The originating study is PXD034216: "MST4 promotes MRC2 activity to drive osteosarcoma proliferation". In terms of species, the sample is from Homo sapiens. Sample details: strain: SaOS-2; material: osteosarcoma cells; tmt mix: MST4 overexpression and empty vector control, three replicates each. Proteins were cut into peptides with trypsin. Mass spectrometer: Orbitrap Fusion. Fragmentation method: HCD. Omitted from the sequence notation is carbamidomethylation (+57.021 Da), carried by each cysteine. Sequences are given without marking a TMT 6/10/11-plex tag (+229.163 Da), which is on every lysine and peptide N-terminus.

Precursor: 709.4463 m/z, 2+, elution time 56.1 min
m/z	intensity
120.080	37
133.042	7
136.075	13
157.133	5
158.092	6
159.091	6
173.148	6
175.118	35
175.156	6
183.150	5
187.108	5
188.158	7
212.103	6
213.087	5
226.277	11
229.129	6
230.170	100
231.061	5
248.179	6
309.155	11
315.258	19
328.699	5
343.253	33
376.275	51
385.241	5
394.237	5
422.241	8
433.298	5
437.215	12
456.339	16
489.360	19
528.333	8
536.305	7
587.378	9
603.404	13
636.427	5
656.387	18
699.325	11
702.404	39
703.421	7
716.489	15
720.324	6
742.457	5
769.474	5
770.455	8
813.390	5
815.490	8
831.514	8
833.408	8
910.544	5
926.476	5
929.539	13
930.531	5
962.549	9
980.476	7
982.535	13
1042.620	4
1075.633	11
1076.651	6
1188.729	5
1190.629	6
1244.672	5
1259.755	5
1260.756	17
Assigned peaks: y1 +K (376.28), y2 +L (489.36), y3 +N (603.40), y4 +I (716.49), y5 +D (831.51), y6 +M (962.55), y7 +L (1075.63), b1 +L (343.25), b2 +L (456.34), b3 +M (587.38), b4 +D (702.40), b5 +I (815.49), b6 +N (929.54), b7 +L (1042.62), a1 (315.26), intact tag (230.17)
Candidates:
  LLMDINLK, 99%
Molecular formula: C59[13C]8H118N12[15N]2O16S | Monoisotopic mass: 1416.8780 Da | Intensity explained: 48% | Backbone bonds with an ion: 7 of 7 | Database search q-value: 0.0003 | From protein: Intermembrane lipid transfer protein VPS13C (VPS13C, Q709C8)